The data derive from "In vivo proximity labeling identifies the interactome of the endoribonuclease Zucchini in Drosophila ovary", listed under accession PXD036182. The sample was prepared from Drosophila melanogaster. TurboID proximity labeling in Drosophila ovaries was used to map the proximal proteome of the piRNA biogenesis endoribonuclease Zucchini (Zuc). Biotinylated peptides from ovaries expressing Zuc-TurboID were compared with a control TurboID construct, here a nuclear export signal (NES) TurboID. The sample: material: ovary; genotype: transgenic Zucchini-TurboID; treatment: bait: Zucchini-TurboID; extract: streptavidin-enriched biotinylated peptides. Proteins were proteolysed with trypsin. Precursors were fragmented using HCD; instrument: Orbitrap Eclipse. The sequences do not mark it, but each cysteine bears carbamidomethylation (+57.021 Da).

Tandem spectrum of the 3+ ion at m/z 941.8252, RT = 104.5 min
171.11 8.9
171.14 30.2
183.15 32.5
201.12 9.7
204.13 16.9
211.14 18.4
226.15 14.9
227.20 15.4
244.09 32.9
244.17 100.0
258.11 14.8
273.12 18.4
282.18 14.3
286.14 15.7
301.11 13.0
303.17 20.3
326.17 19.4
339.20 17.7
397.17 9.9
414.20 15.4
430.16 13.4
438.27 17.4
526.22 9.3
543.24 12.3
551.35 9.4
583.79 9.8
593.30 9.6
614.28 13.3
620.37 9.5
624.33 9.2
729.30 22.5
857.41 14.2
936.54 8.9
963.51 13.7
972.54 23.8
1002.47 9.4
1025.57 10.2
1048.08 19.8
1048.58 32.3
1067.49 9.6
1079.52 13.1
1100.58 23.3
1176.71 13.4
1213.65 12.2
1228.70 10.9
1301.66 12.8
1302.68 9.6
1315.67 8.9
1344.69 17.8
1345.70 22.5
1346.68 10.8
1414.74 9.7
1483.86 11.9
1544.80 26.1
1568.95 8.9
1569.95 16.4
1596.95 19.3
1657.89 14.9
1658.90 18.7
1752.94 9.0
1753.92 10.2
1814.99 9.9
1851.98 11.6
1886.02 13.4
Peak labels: y2 +PK (244.17), y8 (963.51), y9 +H (1100.58), y10 +L (1213.65), y11 +M (1344.69), y13 +SI (1544.80), y14 +I (1657.89), y19++ (1048.08), b2 +LG (171.11), b3 +D (286.14), b4 +Q (414.20), b5 +E (543.24), b6 +A (614.28), b7 +D (729.30), b11 (1067.49), y2-H2O (226.15), y25-H2O++ (1346.68), b4-NH3 (397.17), b5-NH3 (526.22), internal PIA (282.18), internal GDQ (301.11), internal DPI (326.17), internal PIAG (339.20), internal GDQE (430.16), internal PIAGV (438.27), internal PIAGVI (551.35), y19++ iso1 (1048.58), y11 iso1 (1345.70), y14 iso1 (1658.90)
Peptide call: LGDQEADPIAGVISIMLHTYINEVPK
Posterior probability: 0.99
Modified residues: none; Molecular formula: C126H203N31O40S; Monoisotopic mass: 2822.4524 Da; Precursor error: +0.5 ppm; Explained intensity: 52%; Bond coverage: 14 of 25; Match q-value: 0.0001; Species: Drosophila melanogaster; Precursor neutral mass: 2822.454 Da
Probable co-eluting peptide: TGNVTPLIRLISAFIKQGSAQIQALGK (3+), giving y2 (204.13), b3 (273.12), y10 (972.54), y12 (1228.70), b14 (1483.86), b15 (1596.95)